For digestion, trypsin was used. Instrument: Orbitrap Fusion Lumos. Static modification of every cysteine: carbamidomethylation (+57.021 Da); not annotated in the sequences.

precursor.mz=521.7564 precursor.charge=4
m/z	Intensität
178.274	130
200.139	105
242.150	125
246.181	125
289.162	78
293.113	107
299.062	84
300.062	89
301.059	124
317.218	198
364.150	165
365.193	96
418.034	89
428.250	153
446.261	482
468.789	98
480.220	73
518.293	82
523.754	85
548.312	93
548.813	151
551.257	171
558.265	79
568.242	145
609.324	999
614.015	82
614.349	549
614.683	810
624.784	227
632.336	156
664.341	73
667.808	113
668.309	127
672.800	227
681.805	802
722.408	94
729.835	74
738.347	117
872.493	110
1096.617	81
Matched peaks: 246.181 [y2 +VK], 317.218 [y3 +A], 446.261 [y4 +E], 609.324 [y5 +Y], 722.408 [y6 +I], 365.193 [b3 +NLH], 480.220 [b4 +D], 551.257 [b5 +A], 664.341 [b6 +L], 523.754 [b10^2], 624.784 [b12^2 +SN[+0.9840]], 681.805 [b13^2 +N], 738.347 [b14^2 +I], 428.250 [y4-18], 558.265 [b11-18^2], 672.800 [b13-18^2], 729.835 [b14-17^2], 200.139 [a2], 293.113 [YE internal], 364.150 [YEA internal]
Best hit: NLHDALSGHTSN[+0.9840]NIYEAVK
Probability: 80%
Also possible: NLHDALSGHTSNN[+0.9840]IYEAVK [10%]
Precursor neutral mass: 2082.996 Da